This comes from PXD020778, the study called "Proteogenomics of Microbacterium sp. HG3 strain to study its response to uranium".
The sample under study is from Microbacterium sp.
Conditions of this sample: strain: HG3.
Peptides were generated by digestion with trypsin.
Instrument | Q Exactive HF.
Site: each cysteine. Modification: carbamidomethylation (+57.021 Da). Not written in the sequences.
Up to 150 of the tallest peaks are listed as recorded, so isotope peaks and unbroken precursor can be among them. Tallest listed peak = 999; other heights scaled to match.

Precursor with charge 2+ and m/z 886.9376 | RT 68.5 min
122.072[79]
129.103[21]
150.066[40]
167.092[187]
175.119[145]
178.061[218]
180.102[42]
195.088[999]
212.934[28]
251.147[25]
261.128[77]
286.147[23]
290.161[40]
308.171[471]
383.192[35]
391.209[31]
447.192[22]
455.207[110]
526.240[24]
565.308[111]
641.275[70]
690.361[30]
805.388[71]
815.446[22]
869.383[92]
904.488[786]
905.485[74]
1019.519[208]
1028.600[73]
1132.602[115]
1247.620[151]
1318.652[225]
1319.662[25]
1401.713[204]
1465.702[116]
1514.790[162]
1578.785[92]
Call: GHLM[+15.9949]ADIDPLEYVQR
Confidence in the match: 99%
Monoisotopic mass: 1771.8563 Da
Intensity explained: 85%
Observed mass: 1771.861 Da
Residues the ladder does not order: G1-H2, P9-E11, Y12-Q14
Labelled peaks:
ion	m/z
a2	167.092
y1	175.119
b2	195.088
LM[+15.9949] internal	261.128
y2-NH3	286.147
b3-H2O	290.161
b3	308.171
b4-CH4SO	391.209
LM[+15.9949]AD internal	447.192
b4	455.207
b5	526.240
y4	565.308
b6	641.275
b7-CH4SO	690.361
b8-CH4SO	805.388
b8	869.383
y7	904.488
y7 13C	905.485
y8	1019.519
y9	1132.602
y10	1247.620
y11	1318.652
y11 13C	1319.662
y12	1465.702
y13-CH4SO	1514.790
y13	1578.785